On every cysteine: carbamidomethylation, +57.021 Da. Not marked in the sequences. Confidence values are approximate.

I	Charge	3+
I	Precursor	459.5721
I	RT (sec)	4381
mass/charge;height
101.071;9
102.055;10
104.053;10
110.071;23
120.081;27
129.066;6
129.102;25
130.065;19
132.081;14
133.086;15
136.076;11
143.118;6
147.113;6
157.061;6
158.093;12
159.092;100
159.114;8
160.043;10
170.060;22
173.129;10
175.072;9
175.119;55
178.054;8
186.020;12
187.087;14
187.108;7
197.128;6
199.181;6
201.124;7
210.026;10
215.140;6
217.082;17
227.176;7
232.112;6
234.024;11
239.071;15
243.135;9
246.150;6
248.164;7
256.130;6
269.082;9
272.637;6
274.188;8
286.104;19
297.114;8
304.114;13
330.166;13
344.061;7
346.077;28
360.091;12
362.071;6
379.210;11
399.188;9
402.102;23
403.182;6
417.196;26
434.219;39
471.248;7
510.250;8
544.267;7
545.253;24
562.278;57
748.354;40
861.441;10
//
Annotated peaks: imm. W 159.092 | y4 562.278 | y1 175.119 | y5 748.354 | y3 434.219 | y3-NH3 417.196 | y4-NH3 545.253 | int(SSE-H2O) 286.104 | int(SE) 217.082 | int(SSE) 304.114 | int(SEL) 330.166 | y1-NH3 158.093 | y6 861.441 | imm. E 102.055 | int(SS) 175.072 | int(EL) 243.135 | imm. Q 101.071 | y2 274.188 | a2 159.114 | int(LL) 227.176 | b2 187.108 | y4-H2O 544.267 | int(LL-CO) 199.181 | b4 403.182 | int(SS-H2O) 157.061 | int(EL-CO) 215.140 | b3-H2O 256.130
Call: VSSELLWQCVR (confidence 99%)
Formula: C60H97N17O18S
Theoretical neutral mass: 1375.6918 Da
Cleavages seen: 8 of 10
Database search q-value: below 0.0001
Neutral mass: 1375.694 Da
Residues whose order the peaks leave open: V1-S2, S3-E4

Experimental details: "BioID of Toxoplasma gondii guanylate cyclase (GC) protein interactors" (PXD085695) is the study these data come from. This one is from Toxoplasma gondii RH. Sample details: strain: RH; material: tachyzoites (purified from human foreskin fibroblasts); treatment: biotin 160 µM; time: 18 h; medium: D10 medium on human foreskin fibroblasts; extract: streptavidin pull-down of biotinylated proteins, on-bead trypsin digest. For digestion, trypsin was used. Spectra from Q Exactive.